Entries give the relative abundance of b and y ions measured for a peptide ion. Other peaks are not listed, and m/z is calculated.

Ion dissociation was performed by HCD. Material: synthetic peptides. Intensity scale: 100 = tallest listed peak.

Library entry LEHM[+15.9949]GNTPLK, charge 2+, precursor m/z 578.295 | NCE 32
147.113 23 y1
243.134 7 b2
260.197 5 y2
357.250 24 y3
380.193 28 b3
400.174 3 b7 2+
448.700 4 b8 2+
457.232 100 y8 2+
458.297 3 y4
521.753 14 y9 2+
527.228 6 b4
629.362 26 y6
698.293 4 b6
776.397 21 y7
799.340 10 b7
913.456 17 y8
1009.477 4 b9

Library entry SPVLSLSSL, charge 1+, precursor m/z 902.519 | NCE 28
185.092 9 b2
219.134 4 y2
284.160 99 b3
306.166 13 y3
397.245 100 b4
419.250 5 y4
484.277 80 b5
506.282 12 y5
597.361 45 b6
619.366 21 y6
684.393 34 b7
771.425 8 b8
815.487 3 y8

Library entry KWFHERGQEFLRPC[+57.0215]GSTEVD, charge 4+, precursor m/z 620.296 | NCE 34
134.045 100 y1
233.113 27 y2
315.182 6 b2
462.250 7 b3
535.270 3 b8 2+
571.299 3 b13 3+
599.309 7 b4
599.791 6 b9 2+
672.660 15 b16 3+
673.325 13 b10 2+
706.343 26 b17 3+
728.352 3 b5
749.357 58 b18 3+
807.918 5 b12 2+
1008.487 5 b16 2+
1008.963 5 y17 2+
1059.010 9 b17 2+
1123.532 21 b18 2+

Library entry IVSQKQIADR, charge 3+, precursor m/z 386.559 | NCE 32
175.119 76 y1
181.095 1 y3 2+
213.160 18 b2
290.146 13 y2
361.183 51 y3
365.714 28 y6 2+
429.743 3 y7 2+
473.259 45 y8 2+
474.267 86 y4
522.793 17 y9 2+
602.326 100 y5
684.404 3 b6
730.421 84 y6
858.479 7 y7
945.511 4 y8

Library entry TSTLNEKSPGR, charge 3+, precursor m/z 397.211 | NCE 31
165.100 10 y3 2+
175.119 23 y1
189.087 33 b2
329.193 61 y3
394.206 58 y7 2+
416.225 89 y4
450.749 42 y8 2+
501.272 100 y9 2+
544.320 43 y5
544.788 61 y10 2+
673.363 34 y6
787.406 64 y7

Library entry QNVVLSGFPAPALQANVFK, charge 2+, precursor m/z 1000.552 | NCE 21
147.113 2 y1
243.109 4 b2
294.181 6 y2
342.177 15 b3
393.250 2 y3
441.246 22 b4
507.293 2 y4
554.330 20 b5
578.330 5 y5
641.362 11 b6
680.375 4 y13 2+
698.383 10 b7
706.388 4 y6
780.433 2 y15 2+
819.472 8 y7
829.967 4 y16 2+
845.452 58 b8
942.504 3 b9
987.562 16 y9
1013.541 9 b10
1058.599 3 y10
1155.652 100 y11
1181.631 1 b12
1294.715 2 b13
1302.720 13 y12
1359.742 22 y13
1422.774 2 b14
1446.774 22 y14
1493.811 1 b15
1559.858 15 y15
1658.927 3 y16
1706.922 1 b17

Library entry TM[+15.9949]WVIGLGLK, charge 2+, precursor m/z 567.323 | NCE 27
147.113 3 y1
249.090 44 b2
260.197 1 y2
317.218 6 y3
430.302 2 y4
435.170 11 b3
443.281 1 y8 2+
487.324 17 y5
516.799 8 y9 2+
534.238 7 b4
600.408 25 y6
647.322 2 b5
699.476 25 y7
704.344 1 b6
817.428 1 b7
874.449 1 b8
885.556 100 y8
1032.591 2 y9

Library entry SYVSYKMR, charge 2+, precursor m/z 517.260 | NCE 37
175.119 20 y1
251.103 46 b2
299.163 2 y4 2+
306.159 9 y2
342.679 10 y5 2+
350.171 4 b3
392.213 8 y6 2+
434.254 14 y3
473.744 1 y7 2+
597.318 21 y4
684.350 100 y5
783.418 70 y6
946.482 3 y7

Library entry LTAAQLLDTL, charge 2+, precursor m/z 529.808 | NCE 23
132.102 100 y1
215.139 39 b2
233.150 49 y2
348.177 23 y3
357.213 9 b4
461.261 12 y4
485.272 41 b5
574.345 22 y5
598.356 44 b6
711.440 33 b7
826.467 65 b8
927.515 26 b9

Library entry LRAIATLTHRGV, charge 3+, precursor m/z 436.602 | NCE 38
118.086 1 y1
171.118 1 b3 2+
175.108 1 y2
227.660 1 b4 2+
234.638 28 y4 2+
263.179 1 b5 2+
270.192 13 b2
285.161 19 y5 2+
313.703 4 b6 2+
331.209 23 y3
341.230 20 b3
341.703 3 y6 2+
370.245 1 b7 2+
392.227 1 y7 2+
420.769 1 b8 2+
427.746 1 y8 2+
454.314 37 b4
468.268 65 y4
525.351 52 b5
567.349 1 b10 2+
569.315 100 y5
595.859 1 b11 2+
626.398 41 b6
682.399 19 y6
739.482 5 b7
783.447 6 y7
840.530 1 b8
854.484 2 y8

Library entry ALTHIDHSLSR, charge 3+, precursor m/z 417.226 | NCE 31
175.119 29 y1
185.128 32 b2
262.151 24 y2
286.176 3 b3
300.167 26 y5 2+
357.680 12 y6 2+
375.235 37 y3
394.706 5 b7 2+
414.222 25 y7 2+
423.235 5 b4
462.267 100 y4
482.752 74 y8 2+
533.275 50 y9 2+
536.319 1 b5
589.817 4 y10 2+
599.326 94 y5
651.346 9 b6
714.353 95 y6
827.437 96 y7
964.496 4 y8

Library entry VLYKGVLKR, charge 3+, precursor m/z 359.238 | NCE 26
175.119 6 y1
208.653 2 y3 2+
213.160 8 b2
286.698 2 y5 2+
303.214 5 y2
350.745 31 y6 2+
416.298 9 y3
432.277 100 y7 2+
488.819 86 y8 2+
515.366 3 y4
561.340 2 b5
572.388 60 y5
660.408 1 b6
700.483 17 y6
863.546 2 y7

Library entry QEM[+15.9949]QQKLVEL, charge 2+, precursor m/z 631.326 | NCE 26
132.102 45 y1
258.108 34 b2
261.145 79 y2
360.213 26 y3
395.182 19 b6 2+
405.144 25 b3
451.724 82 b7 2+
473.297 6 y4
501.258 40 b8 2+
502.776 8 y8 2+
533.202 23 b4
565.779 67 b9 2+
567.297 3 y9 2+
601.392 35 y5
661.261 31 b5
729.451 15 y6
789.356 20 b6
857.509 17 y7
902.440 49 b7
1001.508 100 b8
1004.544 32 y8
1130.551 9 b9
1133.587 5 y9

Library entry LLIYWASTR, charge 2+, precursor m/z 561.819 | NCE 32
175.119 7 y1
227.175 73 b2
276.167 2 y2
340.259 10 b3
363.199 9 y3
392.193 3 y6 2+
434.236 30 y4
620.315 68 y5
783.378 100 y6
896.462 82 y7
1009.547 11 y8